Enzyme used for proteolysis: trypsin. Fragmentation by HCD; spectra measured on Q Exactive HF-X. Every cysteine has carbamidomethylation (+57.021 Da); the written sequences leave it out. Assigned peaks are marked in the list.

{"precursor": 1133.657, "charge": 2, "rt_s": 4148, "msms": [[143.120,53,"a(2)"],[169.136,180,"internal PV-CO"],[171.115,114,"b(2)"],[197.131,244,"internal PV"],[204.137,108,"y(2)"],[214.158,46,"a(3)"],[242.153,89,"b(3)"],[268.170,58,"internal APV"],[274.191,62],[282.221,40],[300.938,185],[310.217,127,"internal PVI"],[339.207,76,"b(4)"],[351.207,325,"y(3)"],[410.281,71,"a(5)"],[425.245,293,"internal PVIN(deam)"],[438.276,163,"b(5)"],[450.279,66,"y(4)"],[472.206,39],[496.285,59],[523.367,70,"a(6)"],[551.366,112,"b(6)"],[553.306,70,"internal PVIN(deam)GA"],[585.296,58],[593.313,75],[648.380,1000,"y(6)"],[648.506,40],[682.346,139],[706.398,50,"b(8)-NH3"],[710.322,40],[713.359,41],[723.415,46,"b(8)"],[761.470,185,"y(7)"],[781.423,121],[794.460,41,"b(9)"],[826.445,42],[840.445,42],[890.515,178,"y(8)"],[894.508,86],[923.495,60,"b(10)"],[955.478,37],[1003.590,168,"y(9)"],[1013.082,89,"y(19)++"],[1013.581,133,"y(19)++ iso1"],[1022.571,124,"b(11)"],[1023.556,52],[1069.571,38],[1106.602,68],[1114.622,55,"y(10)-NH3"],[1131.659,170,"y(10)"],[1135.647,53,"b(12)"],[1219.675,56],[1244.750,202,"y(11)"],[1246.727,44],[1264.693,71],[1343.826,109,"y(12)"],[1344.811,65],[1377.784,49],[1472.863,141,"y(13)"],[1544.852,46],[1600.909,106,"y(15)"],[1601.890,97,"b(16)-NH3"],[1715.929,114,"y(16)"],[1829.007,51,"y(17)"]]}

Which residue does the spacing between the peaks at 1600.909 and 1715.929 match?
Spacing 115.020 -> asparagine (N) with deamidation, residue mass 115.027.

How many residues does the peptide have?
22 residues long.

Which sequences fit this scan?
GLAPVIN(deam)GAEVIQLEIPTVFGK, 0.95

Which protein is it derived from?
Pyrrolidone-carboxylate peptidase (pcp, A0AAW9JSJ0, Carnobacterium maltaromaticum), residues 25 to 46.